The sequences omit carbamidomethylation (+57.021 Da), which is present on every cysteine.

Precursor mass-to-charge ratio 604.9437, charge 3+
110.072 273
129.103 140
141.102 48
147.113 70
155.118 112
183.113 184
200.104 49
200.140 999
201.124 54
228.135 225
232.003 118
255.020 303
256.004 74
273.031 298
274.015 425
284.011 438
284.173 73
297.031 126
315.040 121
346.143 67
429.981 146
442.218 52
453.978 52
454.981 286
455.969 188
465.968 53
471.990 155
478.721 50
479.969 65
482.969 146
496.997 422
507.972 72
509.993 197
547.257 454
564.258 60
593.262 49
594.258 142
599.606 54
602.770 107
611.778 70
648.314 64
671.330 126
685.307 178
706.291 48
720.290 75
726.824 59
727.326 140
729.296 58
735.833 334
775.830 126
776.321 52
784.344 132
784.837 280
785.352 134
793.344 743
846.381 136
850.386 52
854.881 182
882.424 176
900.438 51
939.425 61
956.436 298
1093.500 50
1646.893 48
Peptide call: NLDTFEHGGGHSYNHK
Estimated confidence: high, 99%
Chemical formula: C78H109N25O26
Calculated mass: 1811.7976 Da
Mass error: +6.5 ppm
Backbone bonds with an ion: 9 of 15
Neutral mass: 1811.809 Da
Fragment matches:
- 200.140: a2
- 793.344: y14++
- 547.257: y10++
- 735.833: y13++
- 956.436: y9
- 784.837: y14-NH3++
- 110.072: immonium H
- 228.135: b2
- 685.307: y12++
- 129.103: y1-H2O
- 727.326: y13-NH3++
- 784.344: y14-H2O++
- 602.770: y11-H2O++
- 284.173: y2
- 611.778: y11++
- 147.113: y1
- 648.314: y5
- 726.824: y13-H2O++
- 1093.500: y10
- 478.721: y9++

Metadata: Sample source (organism): Homo sapiens. Peptides were generated by digestion with trypsin. Which fragmentation method? HCD.